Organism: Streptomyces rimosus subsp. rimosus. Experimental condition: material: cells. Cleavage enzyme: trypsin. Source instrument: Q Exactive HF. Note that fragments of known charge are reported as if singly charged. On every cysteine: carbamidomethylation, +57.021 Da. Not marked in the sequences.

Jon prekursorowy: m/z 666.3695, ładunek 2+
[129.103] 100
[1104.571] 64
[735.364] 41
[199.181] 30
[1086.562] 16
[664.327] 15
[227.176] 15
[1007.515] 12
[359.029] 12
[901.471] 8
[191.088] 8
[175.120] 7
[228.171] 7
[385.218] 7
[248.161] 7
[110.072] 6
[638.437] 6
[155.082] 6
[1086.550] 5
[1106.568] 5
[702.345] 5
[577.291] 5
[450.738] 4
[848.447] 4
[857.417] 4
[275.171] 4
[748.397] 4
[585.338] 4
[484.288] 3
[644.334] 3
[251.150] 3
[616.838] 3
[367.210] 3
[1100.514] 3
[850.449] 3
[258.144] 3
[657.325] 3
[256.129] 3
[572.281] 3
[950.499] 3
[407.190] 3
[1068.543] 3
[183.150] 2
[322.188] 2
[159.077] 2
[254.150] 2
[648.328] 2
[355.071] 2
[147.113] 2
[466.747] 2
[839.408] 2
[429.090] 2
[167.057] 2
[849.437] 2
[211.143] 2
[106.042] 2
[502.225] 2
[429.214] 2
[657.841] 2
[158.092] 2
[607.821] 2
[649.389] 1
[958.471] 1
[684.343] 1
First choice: VKPGTTYTVHTK
Posterior probability: 99%
Elemental formula: C60H98N16O18
Theoretical neutral mass: 1330.7245 Da
Precursor error: -0.0 ppm
Matched intensity: 52%
Cleavages seen: 11 of 11
Protein: L,D-transpeptidase LppS (lppS2, A0ABY3YUX6)
Stretches of unproven order: none
Labelled peaks:
110.072: Imm-H
129.103: y1-H2O
147.113: y1
211.143: b2-NH3
228.171: b2
248.161: y2
256.129: int PGT
367.210: y3-H2O
385.218: y3
466.747: y8-H2O++
484.288: y4
585.338: y5
607.821: y11-H2O++
616.838: y11++
748.397: y6
848.447: b8
849.437: y7
950.499: y8
1007.515: y9
1086.562: y10-H2O
1104.571: y10